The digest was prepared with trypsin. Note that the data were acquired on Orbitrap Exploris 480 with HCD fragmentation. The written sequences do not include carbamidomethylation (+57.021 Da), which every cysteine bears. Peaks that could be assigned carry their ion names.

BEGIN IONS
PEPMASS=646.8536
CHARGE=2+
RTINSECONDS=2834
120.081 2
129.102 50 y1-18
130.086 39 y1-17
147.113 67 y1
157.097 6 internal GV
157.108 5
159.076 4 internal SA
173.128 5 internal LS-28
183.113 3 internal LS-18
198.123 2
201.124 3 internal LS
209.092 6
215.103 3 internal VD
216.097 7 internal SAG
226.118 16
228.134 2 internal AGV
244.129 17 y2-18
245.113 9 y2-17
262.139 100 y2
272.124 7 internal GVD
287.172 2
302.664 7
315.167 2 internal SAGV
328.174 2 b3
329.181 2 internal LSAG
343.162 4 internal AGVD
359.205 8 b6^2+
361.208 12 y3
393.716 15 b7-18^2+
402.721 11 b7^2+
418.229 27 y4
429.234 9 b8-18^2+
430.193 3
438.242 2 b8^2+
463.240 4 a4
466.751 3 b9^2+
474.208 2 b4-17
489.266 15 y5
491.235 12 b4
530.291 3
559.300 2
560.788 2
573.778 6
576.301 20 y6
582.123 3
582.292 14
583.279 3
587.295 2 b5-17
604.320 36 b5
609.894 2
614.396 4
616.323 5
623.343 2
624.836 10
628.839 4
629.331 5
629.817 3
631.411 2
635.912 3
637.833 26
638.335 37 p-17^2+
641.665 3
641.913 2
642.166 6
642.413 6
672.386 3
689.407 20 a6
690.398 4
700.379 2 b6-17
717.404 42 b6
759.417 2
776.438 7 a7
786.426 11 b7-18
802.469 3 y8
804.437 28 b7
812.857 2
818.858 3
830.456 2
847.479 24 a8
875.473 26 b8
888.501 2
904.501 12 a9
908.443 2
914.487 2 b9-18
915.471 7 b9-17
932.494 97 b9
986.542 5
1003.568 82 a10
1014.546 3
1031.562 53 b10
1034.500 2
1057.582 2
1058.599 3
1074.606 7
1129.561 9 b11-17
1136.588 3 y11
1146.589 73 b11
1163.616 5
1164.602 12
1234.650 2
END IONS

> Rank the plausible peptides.
RGNYILSAGVDK (confidence 99%)

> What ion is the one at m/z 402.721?
m/z 402.721 is due to b7^2+, that is, the first 7 residues (RGNYILS), charge 2+.

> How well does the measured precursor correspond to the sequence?
From the calculated m/z, 646.8515, an error of +3.2 ppm follows.